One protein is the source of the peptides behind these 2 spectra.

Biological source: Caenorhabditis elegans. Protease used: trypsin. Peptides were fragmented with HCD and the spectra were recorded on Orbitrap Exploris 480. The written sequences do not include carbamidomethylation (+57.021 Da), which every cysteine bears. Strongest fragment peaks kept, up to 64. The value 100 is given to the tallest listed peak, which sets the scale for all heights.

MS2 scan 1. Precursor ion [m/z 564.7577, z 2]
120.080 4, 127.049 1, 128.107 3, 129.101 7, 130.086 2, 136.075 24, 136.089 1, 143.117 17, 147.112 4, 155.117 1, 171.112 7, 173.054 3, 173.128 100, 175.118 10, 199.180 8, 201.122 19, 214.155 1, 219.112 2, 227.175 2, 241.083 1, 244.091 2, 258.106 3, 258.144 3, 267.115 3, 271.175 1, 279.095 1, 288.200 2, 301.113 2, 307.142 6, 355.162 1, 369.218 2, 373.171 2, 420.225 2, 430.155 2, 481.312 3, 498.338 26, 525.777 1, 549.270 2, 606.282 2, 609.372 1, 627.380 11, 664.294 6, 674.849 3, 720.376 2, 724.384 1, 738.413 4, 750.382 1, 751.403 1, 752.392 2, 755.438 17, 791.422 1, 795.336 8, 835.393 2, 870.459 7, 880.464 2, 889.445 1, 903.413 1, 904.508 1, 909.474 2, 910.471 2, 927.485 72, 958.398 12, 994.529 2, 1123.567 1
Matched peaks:
y1+ +K: 147.112
y2+ +C: 307.142
y3+ +L: 420.225
y4+ +E: 549.270
y5+ +D: 664.294
y6+ +M: 795.336
y7+ +Y: 958.398
b2+ +AV: 171.112
y1-H2O+: 129.101
y1-NH3+: 130.086
a2+: 143.117
imm. Y: 136.075
Ranking:
#1 AVYMDELCK, almost certain, 99%

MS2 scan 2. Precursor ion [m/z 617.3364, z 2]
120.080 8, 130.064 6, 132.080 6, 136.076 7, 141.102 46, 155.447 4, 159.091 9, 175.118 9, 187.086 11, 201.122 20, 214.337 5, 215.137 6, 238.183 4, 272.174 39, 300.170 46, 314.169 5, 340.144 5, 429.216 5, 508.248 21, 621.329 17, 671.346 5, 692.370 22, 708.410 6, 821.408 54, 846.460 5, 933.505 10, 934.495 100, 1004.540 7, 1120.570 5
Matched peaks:
y1+ +R: 175.118
y4+ +GFE: 508.248
y5+ +I: 621.329
y6+ +A: 692.370
y7+ +E: 821.408
y8+ +L: 934.495
y9+ +W: 1120.570
b2+ +LW: 300.170
b6-H2O+: 708.410
a2+: 272.174
int. LEA: 314.169
imm. F: 120.080
imm. W: 159.091
Ranking:
#1 LWLEAIGFER, almost certain, 99%

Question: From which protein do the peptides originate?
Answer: Pre-mRNA-processing factor 39 (prp-39, Q22961).

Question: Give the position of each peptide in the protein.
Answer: LWLEAIGFER (208-217), AVYMDELCK (218-226).

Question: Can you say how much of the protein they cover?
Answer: 19 of its 710 residues (3%).